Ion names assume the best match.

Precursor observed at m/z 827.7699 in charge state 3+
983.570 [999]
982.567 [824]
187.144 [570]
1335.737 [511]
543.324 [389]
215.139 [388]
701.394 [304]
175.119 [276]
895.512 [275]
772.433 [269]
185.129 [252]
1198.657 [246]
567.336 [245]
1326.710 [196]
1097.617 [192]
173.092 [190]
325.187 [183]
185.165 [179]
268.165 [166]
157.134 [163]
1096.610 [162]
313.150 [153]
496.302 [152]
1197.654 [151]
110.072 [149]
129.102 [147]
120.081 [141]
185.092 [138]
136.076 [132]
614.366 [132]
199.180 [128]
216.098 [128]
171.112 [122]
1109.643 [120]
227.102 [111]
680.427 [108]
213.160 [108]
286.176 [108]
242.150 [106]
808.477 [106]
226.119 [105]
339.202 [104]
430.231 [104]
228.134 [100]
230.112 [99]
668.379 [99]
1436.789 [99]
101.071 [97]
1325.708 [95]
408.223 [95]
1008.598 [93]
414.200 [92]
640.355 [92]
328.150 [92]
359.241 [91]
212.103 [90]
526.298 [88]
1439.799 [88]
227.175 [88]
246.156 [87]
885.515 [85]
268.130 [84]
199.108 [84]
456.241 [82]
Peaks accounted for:
imm Q 101.071
imm H 110.072
a2 157.134
y1 175.119
b2 185.129
y2 246.156
b3-H2O 268.165
b3 286.176
internal TPE 328.150
b4-H2O 339.202
y3 359.241
internal PSTQ 414.200
internal TLSQ 430.231
y4 496.302
y5 567.336
y12(2+) 668.379
y6 680.427
y7 808.477
y8 895.512
y9 1008.598
y10 1109.643
y12 1335.737
y13 1436.789
Plausible peptides: {"IATASPSTQSTTPETLSQIAHLAR": "99%"}
Theoretical neutral mass: 2480.2871 Da
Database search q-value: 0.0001
Protein: Hydrolase (NCU05387, Q1K8H5)
Protein positions: 8-31
Precursor neutral mass: 2480.288 Da

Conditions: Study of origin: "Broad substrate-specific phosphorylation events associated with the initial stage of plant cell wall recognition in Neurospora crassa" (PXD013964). The sample was taken from Neurospora crassa. Sample details: strain: FGSC 2489; genotype: wild type; medium: Vogel's salts, pre-grown on 2% sucrose; treatment: glucomannodextrins; dose: 2 mM; time: 2 minute. The digesting enzyme was trypsin. The peptides were measured on Q Exactive.